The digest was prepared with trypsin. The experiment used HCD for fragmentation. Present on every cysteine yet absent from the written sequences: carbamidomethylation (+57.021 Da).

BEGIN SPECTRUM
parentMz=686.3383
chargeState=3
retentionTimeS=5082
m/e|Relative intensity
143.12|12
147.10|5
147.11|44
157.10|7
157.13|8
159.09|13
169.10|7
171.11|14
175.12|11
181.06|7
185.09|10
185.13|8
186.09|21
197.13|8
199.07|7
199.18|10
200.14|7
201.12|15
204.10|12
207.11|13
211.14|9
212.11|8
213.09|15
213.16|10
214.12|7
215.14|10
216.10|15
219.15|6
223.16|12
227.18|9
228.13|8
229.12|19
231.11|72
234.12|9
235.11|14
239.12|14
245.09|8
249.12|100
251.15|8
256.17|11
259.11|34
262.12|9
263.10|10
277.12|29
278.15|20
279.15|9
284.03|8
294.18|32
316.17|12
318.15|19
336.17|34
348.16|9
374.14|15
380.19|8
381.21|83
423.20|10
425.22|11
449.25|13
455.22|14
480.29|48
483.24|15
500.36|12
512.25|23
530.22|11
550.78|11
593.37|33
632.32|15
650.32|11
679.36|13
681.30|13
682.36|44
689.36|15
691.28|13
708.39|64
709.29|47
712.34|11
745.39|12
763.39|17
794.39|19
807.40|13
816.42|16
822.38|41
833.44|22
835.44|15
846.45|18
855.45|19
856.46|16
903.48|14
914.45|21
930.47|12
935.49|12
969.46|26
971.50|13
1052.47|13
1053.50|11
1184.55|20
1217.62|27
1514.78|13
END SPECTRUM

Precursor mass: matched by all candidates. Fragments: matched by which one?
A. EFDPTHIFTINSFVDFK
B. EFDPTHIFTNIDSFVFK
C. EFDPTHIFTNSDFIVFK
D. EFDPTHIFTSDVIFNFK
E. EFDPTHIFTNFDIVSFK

Candidate E, EFDPTHIFTNFDIVSFK. b and y ions that find a matching peak: 5 for A, 7 for B, 7 for C, 6 for D and 9 for E.

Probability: 99%
Labelled peaks: a2 at 249.12; y3 at 381.21; y6 at 708.39; y4 at 480.29; b6-H2O at 709.29; y1 at 147.11; b7-H2O at 822.38; internal-PTH at 336.17; b2-H2O at 259.11; y5 at 593.37; y2 at 294.18; b2 at 277.12; y10 at 1217.62; y14²⁺ at 833.44; internal-PTH-H2O at 318.15; b3-H2O at 374.14; internal-PTHI at 449.25